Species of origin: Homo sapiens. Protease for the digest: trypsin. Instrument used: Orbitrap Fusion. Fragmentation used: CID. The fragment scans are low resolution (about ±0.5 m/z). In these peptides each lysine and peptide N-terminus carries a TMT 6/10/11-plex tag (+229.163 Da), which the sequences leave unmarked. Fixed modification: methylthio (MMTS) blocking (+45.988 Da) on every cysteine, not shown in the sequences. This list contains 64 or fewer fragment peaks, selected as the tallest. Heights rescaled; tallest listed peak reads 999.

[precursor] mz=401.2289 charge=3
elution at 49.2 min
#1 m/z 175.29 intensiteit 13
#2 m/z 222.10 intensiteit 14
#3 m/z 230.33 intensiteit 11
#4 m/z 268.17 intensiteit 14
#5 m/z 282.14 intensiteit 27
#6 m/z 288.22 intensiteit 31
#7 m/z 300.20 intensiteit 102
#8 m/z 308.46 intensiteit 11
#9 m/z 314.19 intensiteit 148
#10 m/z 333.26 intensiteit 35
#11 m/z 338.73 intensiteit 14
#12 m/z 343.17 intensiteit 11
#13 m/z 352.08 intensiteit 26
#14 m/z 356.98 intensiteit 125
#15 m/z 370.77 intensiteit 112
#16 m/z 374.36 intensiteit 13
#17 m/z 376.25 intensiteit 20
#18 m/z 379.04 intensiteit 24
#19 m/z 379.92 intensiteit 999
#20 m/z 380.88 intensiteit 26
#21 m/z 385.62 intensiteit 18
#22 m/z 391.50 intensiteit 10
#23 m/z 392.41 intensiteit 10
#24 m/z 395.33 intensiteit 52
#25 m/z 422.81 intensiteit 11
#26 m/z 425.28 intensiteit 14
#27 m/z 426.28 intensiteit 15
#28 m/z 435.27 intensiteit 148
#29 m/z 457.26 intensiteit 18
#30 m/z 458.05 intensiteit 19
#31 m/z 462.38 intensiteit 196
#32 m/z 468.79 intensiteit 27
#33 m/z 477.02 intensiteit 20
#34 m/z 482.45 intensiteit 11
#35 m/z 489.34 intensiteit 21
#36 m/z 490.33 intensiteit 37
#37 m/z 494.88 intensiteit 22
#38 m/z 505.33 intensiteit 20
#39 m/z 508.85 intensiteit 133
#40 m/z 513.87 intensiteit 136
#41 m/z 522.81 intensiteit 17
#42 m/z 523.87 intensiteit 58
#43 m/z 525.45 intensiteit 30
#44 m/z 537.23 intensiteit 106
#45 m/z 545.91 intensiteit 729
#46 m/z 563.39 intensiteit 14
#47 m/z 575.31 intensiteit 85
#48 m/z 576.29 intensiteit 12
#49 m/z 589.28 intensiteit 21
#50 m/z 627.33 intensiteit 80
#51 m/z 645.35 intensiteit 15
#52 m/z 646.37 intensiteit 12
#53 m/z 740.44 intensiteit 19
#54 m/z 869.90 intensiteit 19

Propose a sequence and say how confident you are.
{"QRLLEQEG": 0.90}

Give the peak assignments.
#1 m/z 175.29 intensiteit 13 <?>
#2 m/z 222.10 intensiteit 14 <?>
#3 m/z 230.33 intensiteit 11 <?>
#4 m/z 268.17 intensiteit 14 <?>
#5 m/z 282.14 intensiteit 27 <?>
#6 m/z 288.22 intensiteit 31 <?>
#7 m/z 300.20 intensiteit 102 <?>
#8 m/z 308.46 intensiteit 11 <?>
#9 m/z 314.19 intensiteit 148 <b(3) 2+>
#10 m/z 333.26 intensiteit 35 <y(3)>
#11 m/z 338.73 intensiteit 14 <?>
#12 m/z 343.17 intensiteit 11 <?>
#13 m/z 352.08 intensiteit 26 <?>
#14 m/z 356.98 intensiteit 125 <?>
#15 m/z 370.77 intensiteit 112 <b(4) 2+>
#16 m/z 374.36 intensiteit 13 <?>
#17 m/z 376.25 intensiteit 20 <?>
#18 m/z 379.04 intensiteit 24 <?>
#19 m/z 379.92 intensiteit 999 <?>
#20 m/z 380.88 intensiteit 26 <?>
#21 m/z 385.62 intensiteit 18 <?>
#22 m/z 391.50 intensiteit 10 <?>
#23 m/z 392.41 intensiteit 10 <?>
#24 m/z 395.33 intensiteit 52 <precursor-H2O 3+>
#25 m/z 422.81 intensiteit 11 <?>
#26 m/z 425.28 intensiteit 14 <?>
#27 m/z 426.28 intensiteit 15 <?>
#28 m/z 435.27 intensiteit 148 <b(5) 2+>
#29 m/z 457.26 intensiteit 18 <?>
#30 m/z 458.05 intensiteit 19 <?>
#31 m/z 462.38 intensiteit 196 <y(4)>
#32 m/z 468.79 intensiteit 27 <?>
#33 m/z 477.02 intensiteit 20 <?>
#34 m/z 482.45 intensiteit 11 <?>
#35 m/z 489.34 intensiteit 21 <?>
#36 m/z 490.33 intensiteit 37 <b(6)-H2O 2+>
#37 m/z 494.88 intensiteit 22 <?>
#38 m/z 505.33 intensiteit 20 <?>
#39 m/z 508.85 intensiteit 133 <?>
#40 m/z 513.87 intensiteit 136 <?>
#41 m/z 522.81 intensiteit 17 <?>
#42 m/z 523.87 intensiteit 58 <?>
#43 m/z 525.45 intensiteit 30 <?>
#44 m/z 537.23 intensiteit 106 <?>
#45 m/z 545.91 intensiteit 729 <?>
#46 m/z 563.39 intensiteit 14 <?>
#47 m/z 575.31 intensiteit 85 <y(5)>
#48 m/z 576.29 intensiteit 12 <y(5) M+1>
#49 m/z 589.28 intensiteit 21 <?>
#50 m/z 627.33 intensiteit 80 <b(3)>
#51 m/z 645.35 intensiteit 15 <?>
#52 m/z 646.37 intensiteit 12 <?>
#53 m/z 740.44 intensiteit 19 <?>
#54 m/z 869.90 intensiteit 19 <?>